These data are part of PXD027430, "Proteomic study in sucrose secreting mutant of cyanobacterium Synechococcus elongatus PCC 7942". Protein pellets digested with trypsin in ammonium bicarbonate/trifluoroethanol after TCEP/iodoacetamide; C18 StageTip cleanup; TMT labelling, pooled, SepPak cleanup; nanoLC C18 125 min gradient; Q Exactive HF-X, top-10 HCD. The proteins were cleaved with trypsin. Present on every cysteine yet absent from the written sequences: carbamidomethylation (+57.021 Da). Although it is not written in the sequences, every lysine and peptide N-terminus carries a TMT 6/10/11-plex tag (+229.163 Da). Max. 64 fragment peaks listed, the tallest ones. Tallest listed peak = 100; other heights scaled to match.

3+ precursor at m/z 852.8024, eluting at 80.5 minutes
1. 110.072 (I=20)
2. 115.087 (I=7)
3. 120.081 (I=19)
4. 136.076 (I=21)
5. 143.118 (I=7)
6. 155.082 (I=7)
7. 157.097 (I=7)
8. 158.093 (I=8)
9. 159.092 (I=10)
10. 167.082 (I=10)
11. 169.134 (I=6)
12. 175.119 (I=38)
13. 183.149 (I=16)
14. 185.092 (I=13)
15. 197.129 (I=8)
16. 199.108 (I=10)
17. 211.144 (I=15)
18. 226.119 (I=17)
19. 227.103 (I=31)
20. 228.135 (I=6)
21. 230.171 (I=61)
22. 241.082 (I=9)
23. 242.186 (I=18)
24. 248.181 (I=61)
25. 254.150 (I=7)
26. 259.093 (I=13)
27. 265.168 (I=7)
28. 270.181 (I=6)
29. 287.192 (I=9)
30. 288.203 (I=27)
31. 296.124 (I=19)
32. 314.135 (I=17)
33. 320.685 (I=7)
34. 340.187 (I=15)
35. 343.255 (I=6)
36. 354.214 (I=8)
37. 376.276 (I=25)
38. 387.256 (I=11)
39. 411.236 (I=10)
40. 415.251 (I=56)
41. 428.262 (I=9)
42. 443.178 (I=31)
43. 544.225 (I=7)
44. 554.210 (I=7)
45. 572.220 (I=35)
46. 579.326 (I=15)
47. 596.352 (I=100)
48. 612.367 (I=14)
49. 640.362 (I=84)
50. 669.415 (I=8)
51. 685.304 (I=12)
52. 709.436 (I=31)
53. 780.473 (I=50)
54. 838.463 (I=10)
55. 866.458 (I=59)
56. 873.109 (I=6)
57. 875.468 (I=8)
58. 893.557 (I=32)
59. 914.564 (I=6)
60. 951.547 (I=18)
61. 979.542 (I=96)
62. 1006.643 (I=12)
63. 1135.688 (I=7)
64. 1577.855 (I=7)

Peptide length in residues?
A total of 22 residues.

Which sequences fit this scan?
GQPQPELPSEEELLALPAGPVR
ID confidence: secure, 99%

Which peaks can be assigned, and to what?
{"y1 +R": 175.119, "y4 +GPV": 428.262, "y6 +PA": 596.352, "y7 +L": 709.436, "y8 +A": 780.473, "y9 +L": 893.557, "y10 +L": 1006.643, "y11 +E": 1135.688, "y15": 1577.855, "b1 +G": 287.192, "b2 +Q": 415.251, "b4 +PQ": 640.362, "b6 +PE": 866.458, "b7 +L": 979.542, "y1-NH3": 158.093, "y3-NH3": 354.214, "y4-NH3": 411.236, "y6-NH3": 579.326, "a2": 387.256, "a4": 612.367, "a6": 838.463, "a7": 951.547, "internal GP": 155.082, "internal PS-CO": 157.097, "internal PS-H2O": 167.082, "internal PV-CO": 169.134, "internal LP-CO": 183.149, "internal PS": 185.092, "internal PV": 197.129, "internal PE-CO": 199.108, "internal LP": 211.144, "internal QP": 226.119, "internal PE": 227.103, "internal EE-H2O": 241.082, "internal GPV": 254.150, "internal EE": 259.093, "internal PSE-H2O": 296.124, "internal PSE": 314.135, "internal PEL": 340.187, "internal PSEE": 443.178, "internal PSEEE": 572.220, "internal PSEEEL": 685.304, "whole tag": 230.171}

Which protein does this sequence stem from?
Exoribonuclease II (Synpcc7942_1124, Q31P65), residues 482 to 503.

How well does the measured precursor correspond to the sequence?
Calc. m/z 852.8005, error +2.2 ppm.

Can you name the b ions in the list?
b1, b2, b4, b6 and b7.

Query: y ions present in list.
y1, y4, y6, y7, y8, y9, y10, y11 and y15.